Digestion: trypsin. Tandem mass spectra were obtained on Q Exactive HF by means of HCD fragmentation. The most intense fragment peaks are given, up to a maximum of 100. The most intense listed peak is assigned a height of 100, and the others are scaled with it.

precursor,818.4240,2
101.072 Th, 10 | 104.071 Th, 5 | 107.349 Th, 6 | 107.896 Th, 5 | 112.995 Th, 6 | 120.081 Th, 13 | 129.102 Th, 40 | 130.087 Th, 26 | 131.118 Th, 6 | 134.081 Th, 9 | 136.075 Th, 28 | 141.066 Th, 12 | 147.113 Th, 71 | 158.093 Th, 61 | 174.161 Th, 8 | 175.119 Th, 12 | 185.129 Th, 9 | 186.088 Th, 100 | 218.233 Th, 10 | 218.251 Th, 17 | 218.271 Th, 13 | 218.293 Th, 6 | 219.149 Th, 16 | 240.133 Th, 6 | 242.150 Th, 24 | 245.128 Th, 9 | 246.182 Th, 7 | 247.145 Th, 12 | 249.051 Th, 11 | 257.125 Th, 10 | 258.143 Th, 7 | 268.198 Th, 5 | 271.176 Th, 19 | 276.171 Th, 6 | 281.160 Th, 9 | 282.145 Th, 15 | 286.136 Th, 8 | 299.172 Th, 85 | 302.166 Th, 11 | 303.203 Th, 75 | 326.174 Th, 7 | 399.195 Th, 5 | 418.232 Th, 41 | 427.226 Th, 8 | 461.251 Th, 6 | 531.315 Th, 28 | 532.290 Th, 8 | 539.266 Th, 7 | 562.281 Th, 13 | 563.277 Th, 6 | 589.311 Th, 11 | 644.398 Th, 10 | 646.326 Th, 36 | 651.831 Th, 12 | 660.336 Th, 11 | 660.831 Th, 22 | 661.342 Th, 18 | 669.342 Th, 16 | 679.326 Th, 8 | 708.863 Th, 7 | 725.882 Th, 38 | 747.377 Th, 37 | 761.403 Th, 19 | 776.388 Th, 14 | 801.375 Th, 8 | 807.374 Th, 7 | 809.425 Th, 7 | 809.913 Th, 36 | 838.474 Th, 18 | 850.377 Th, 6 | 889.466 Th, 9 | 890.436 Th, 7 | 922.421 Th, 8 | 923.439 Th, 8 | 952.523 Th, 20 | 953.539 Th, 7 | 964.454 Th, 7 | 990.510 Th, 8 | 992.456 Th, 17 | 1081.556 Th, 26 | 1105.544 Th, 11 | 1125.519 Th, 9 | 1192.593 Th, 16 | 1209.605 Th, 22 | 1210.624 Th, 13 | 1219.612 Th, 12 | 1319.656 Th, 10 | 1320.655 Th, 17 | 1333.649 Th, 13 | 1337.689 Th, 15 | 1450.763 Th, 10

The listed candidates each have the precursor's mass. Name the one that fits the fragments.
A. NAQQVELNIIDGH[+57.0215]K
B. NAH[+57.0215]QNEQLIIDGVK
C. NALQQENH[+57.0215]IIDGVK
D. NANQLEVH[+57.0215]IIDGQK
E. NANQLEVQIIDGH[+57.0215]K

Option C.

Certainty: fairly high
Peak labels: Imm-Q (101.07), y1-H2O+ (129.10), y1-NH3+ (130.09), y1+ (147.11), a2+ (158.09), int AL (185.13), b2+ (186.09), int LQ (242.15), y2+ (246.18), int QQ (257.13), a3+ (271.18), b3-H2O+ (281.16), b3-NH3+ (282.15), b3+ (299.17), y3+ (303.20), y4+ (418.23), b4+ (427.23), y5+ (531.32), y6+ (644.40), y11-H2O++ (660.34), y11-NH3++ (660.83), y11++ (669.34), y12++ (725.88), y13++ (761.40), prec-H2O++ (809.43), prec-NH3++ (809.91), y7+ (838.47), y8+ (952.52), a8+ (964.45), b8+ (992.46), y9+ (1081.56), b9+ (1105.54), y10-NH3+ (1192.59), y11-H2O+ (1319.66), y11-NH3+ (1320.66), b11+ (1333.65), y11+ (1337.69), y12+ (1450.76)